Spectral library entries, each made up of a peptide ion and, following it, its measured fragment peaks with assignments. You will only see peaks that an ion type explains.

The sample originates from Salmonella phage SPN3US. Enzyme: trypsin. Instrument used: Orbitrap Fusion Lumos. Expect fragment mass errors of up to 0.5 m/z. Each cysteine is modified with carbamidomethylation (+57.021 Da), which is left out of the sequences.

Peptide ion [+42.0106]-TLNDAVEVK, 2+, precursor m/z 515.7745
<peaks>
116.17 [35] a1
129.14 [23] y1-H2O
147.19 [20] y1
228.21 [14] y2-H2O
229.18 [100] a2
239.20 [22] b2-H2O
246.17 [25] y2
257.13 [15] b2
357.23 [21] y3-H2O
375.25 [24] y3
474.28 [17] y4
529.22 [23] a5
545.33 [23] y5
660.30 [24] y6
757.36 [14] y7-NH3 or a7
774.38 [85] y7
775.30 [10] y7 iso1
785.38 [7] b7
887.40 [10] y8
</peaks>
ID confidence: 0.85

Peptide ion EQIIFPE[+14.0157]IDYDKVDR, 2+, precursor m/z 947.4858
<peaks>
120.08 [13] imm F
175.15 [32] y1
230.15 [6] a2
240.11 [41] b2-H2O
258.06 [100] b2
353.18 [50] b3-H2O
371.16 [60] b3
389.27 [7] y3
466.21 [7] b4-H2O
484.25 [10] b4
517.27 [42] y4
518.30 [13] y4 iso1
632.33 [24] y5
705.88 [7] y11²⁺
795.34 [32] y6
910.43 [14] y7
1023.41 [12] y8
1166.47 [6] y9
1263.49 [55] y10
1264.45 [8] y10 iso1
1410.52 [15] y11
</peaks>
ID confidence: 0.90